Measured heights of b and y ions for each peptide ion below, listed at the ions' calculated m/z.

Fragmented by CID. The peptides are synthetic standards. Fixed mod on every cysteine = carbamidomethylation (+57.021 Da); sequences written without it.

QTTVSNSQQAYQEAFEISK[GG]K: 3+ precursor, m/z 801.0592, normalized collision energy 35
295.19   10 (y(4)++)
331.16   10 (b(3))
389.25   70 (y(2))
430.23   20 (b(4))
433.24   30 (y(6)++)
468.76   30 (y(7)++)
476.28   270 (y(3))
533.28   20 (y(8)++)
589.37   170 (y(4))
597.31   60 (y(9)++)
631.30   20 (b(6))
678.84   80 (y(10)++)
714.36   80 (y(11)++)
718.41   250 (y(5))
778.39   120 (y(12)++)
842.42   90 (y(13)++)
865.48   230 (y(6))
885.94   210 (y(14)++)
936.51   130 (y(7))
942.96   420 (y(15)++)
986.47   999 (y(16)++)
1036.01   150 (y(17)++)
1045.49   20 (b(10))
1065.56   120 (y(8))
1086.53   180 (y(18)++)
1128.03   30 (b(19)++)
1137.06   20 (y(19)++)
1193.62   80 (y(9))
1208.55   10 (b(11))
1356.68   40 (y(10))
1427.72   20 (y(11))

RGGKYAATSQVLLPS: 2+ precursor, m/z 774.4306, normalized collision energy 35
316.19   20 (y(3))
399.25   10 (b(4))
560.30   40 (b(11)++)
562.31   20 (b(5))
616.84   340 (b(12)++)
633.35   40 (b(6))
656.40   70 (y(6))
673.38   999 (b(13)++)
704.38   50 (b(7))
721.91   60 (b(14)++)
743.43   10 (y(7))
805.43   50 (b(8))
1020.52   30 (b(10))
1119.59   40 (b(11))
1232.67   60 (b(12))
1345.76   210 (b(13))

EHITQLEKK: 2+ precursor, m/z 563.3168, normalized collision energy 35
267.11   333 (b(2))
275.21   500 (y(2))
380.19   500 (b(3))
481.24   500 (b(4))
490.26   166 (b(8)++)
498.80   500 (y(8)++)
517.33   333 (y(4))
645.39   166 (y(5))
722.38   166 (b(6))
746.44   999 (y(6))
851.43   666 (b(7))
859.52   999 (y(7))
979.52   333 (b(8))

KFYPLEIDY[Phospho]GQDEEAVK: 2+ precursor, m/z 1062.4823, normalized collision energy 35
317.22   10 (y(3))
439.23   180 (b(3))
446.26   80 (y(4))
536.29   30 (b(4))
559.72   20 (y(9)++)
575.30   190 (y(5))
617.24   20 (y(10)++)
625.28   30 (b(9)++)
649.37   130 (b(5))
653.79   30 (b(10)++)
690.33   80 (y(6))
717.82   20 (b(11)++)
738.30   10 (y(12)++)
775.33   30 (b(12)++)
778.41   360 (b(6))
794.84   40 (y(13)++)
818.39   70 (y(7))
839.86   40 (b(13)++)
843.37   430 (y(14)++)
875.41   190 (y(8))
891.50   460 (b(7))
904.38   70 (b(14)++)
924.90   549 (y(15)++)
939.90   140 (b(15)++)
989.43   220 (b(16)++)
998.43   420 (y(16)++)
1006.52   509 (b(8))
1118.44   569 (y(9))
1233.47   559 (y(10))
1249.55   150 (b(9))
1306.58   80 (b(10))
1346.55   490 (y(11))
1434.63   170 (b(11))
1475.59   90 (y(12))
1549.66   260 (b(12))
1588.68   60 (y(13))
1678.70   100 (b(13))
1685.73   999 (y(14))
1807.75   100 (b(14))
1848.79   90 (y(15))
1878.78   110 (b(15))
1977.85   60 (b(16))
1995.86   20 (y(16))

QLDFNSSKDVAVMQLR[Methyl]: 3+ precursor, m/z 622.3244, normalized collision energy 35
189.13   30 (y(1))
215.64   20 (y(3)++)
242.15   30 (b(2))
281.16   60 (y(4)++)
302.22   120 (y(2))
330.70   100 (y(5)++)
357.18   30 (b(3))
366.22   60 (y(6)++)
415.75   30 (y(7)++)
430.28   370 (y(3))
460.73   30 (b(8)++)
473.26   50 (y(8)++)
504.25   40 (b(4))
518.24   70 (b(9)++)
537.31   120 (y(9)++)
561.32   839 (y(4))
567.77   190 (b(10)++)
580.83   80 (y(10)++)
603.29   999 (b(11)++)
618.29   10 (b(5))
624.34   10 (y(11)++)
652.83   210 (b(12)++)
660.39   749 (y(5))
681.36   80 (y(12)++)
705.32   30 (b(6))
718.35   100 (b(13)++)
731.42   619 (y(6))
754.90   539 (y(13)++)
782.38   110 (b(14)++)
792.35   50 (b(7))
812.41   559 (y(14)++)
830.49   180 (y(7))
838.92   110 (b(15)++)
868.95   30 (y(15)++)
920.45   20 (b(8))
945.52   80 (y(8))
1035.47   20 (b(9))
1134.54   20 (b(10))
1205.58   50 (b(11))

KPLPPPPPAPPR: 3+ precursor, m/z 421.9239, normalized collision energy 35
175.12   10 (y(1))
218.65   10 (b(4)++)
226.15   30 (b(2))
267.18   250 (b(5)++)
269.16   30 (y(5)++)
315.70   619 (b(6)++)
317.69   160 (y(6)++)
339.24   60 (b(3))
364.23   999 (b(7)++)
366.21   120 (y(7)++)
369.22   90 (y(3))
412.76   140 (b(8)++)
436.29   50 (b(4))
440.26   40 (y(4))
448.27   170 (b(9)++)
463.27   130 (y(9)++)
519.81   60 (y(10)++)
533.34   70 (b(5))
537.31   729 (y(5))
545.33   10 (b(11)++)
568.33   20 (y(11)++)
630.40   70 (b(6))
634.37   170 (y(6))
727.45   20 (b(7))

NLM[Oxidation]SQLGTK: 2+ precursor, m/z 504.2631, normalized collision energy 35
147.11   20 (y(1))
228.13   230 (b(2))
248.16   50 (y(2))
305.18   180 (y(3))
375.17   140 (b(3))
390.70   60 (y(7)++)
418.27   130 (y(4))
447.24   310 (y(8)++)
462.20   30 (b(4))
546.32   70 (y(5))
590.26   60 (b(5))
633.36   559 (y(6))
703.34   130 (b(6))
760.37   20 (b(7))
780.39   999 (y(7))
861.41   60 (b(8))

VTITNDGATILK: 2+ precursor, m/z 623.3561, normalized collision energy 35
201.12   130 (b(2))
260.20   180 (y(2))
301.70   20 (y(6)++)
314.21   50 (b(3))
373.28   100 (y(3))
415.26   160 (b(4))
416.23   60 (y(8)++)
466.76   50 (y(9)++)
474.33   180 (y(4))
523.30   899 (y(10)++)
529.30   80 (b(5))
545.37   90 (y(5))
573.82   200 (y(11)++)
602.39   240 (y(6))
644.33   70 (b(6))
701.35   20 (b(7))
717.41   370 (y(7))
772.38   30 (b(8))
831.46   629 (y(8))
873.43   20 (b(9))
932.50   999 (y(9))
986.52   80 (b(10))
1045.59   519 (y(10))
1099.60   70 (b(11))
1146.64   30 (y(11))

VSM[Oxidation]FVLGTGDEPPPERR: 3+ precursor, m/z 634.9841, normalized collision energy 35
187.11   10 (b(2))
327.69   20 (y(5)++)
334.14   50 (b(3))
376.21   180 (y(6)++)
440.74   140 (y(7)++)
481.21   120 (b(4))
498.25   30 (y(8)++)
526.76   140 (y(9)++)
577.28   170 (y(10)++)
580.28   220 (b(5))
605.79   999 (y(11)++)
662.34   899 (y(12)++)
693.36   230 (b(6))
711.87   400 (y(13)++)
750.39   30 (b(7))
751.42   40 (y(6))
785.40   889 (y(14)++)
851.43   20 (b(8))
858.92   919 (y(15)++)
880.46   20 (y(7))
902.44   500 (y(16)++)
908.45   30 (b(9))
1023.48   30 (b(10))
1152.52   20 (b(11))

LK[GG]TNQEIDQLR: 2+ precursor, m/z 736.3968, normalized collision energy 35
288.20   50 (y(2))
356.23   270 (b(2))
416.26   240 (y(3))
457.28   110 (b(3))
531.29   350 (y(4))
571.32   40 (b(4))
644.37   200 (y(5))
679.85   330 (y(10)++)
699.38   80 (b(5))
773.42   210 (y(6))
828.42   90 (b(6))
901.47   100 (y(7))
941.51   170 (b(7))
1015.52   260 (y(8))
1056.53   150 (b(8))
1116.56   999 (y(9))
1184.59   60 (b(9))
1297.67   100 (b(10))

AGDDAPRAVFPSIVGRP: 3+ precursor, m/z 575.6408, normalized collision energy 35
244.09   30 (b(3))
359.12   40 (b(4))
430.16   180 (b(5))
527.21   20 (b(6))
599.86   50 (y(11)++)
648.38   999 (y(12)++)
649.33   939 (b(13)++)
683.90   130 (y(13)++)
741.41   180 (y(14)++)
798.93   180 (y(15)++)
827.44   60 (y(16)++)

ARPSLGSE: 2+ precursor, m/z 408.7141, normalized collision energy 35
148.06   342 (y(1))
228.15   657 (b(2))
235.09   257 (y(2))
292.11   228 (y(3))
335.19   228 (b(7)++)
525.31   428 (b(5))
582.34   371 (b(6))
589.28   999 (y(6))
669.37   742 (b(7))

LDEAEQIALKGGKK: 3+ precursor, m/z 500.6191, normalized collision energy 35
147.11   50 (y(1))
229.12   20 (b(2))
259.18   70 (y(5)++)
275.21   10 (y(2))
315.72   250 (y(6)++)
332.23   10 (y(3))
351.24   340 (y(7)++)
358.16   20 (b(3))
389.25   10 (y(4))
407.78   20 (y(8)++)
429.20   60 (b(4))
471.81   70 (y(9)++)
517.35   919 (y(5))
556.30   40 (b(10)++)
558.24   80 (b(5))
571.85   60 (y(11)++)
584.81   10 (b(11)++)
613.32   40 (b(12)++)
630.43   969 (y(6))
636.37   60 (y(12)++)
677.37   300 (b(13)++)
686.30   60 (b(6))
693.88   100 (y(13)++)
701.47   999 (y(7))
799.38   160 (b(7))
870.42   180 (b(8))
983.50   30 (b(9))
1225.64   20 (b(12))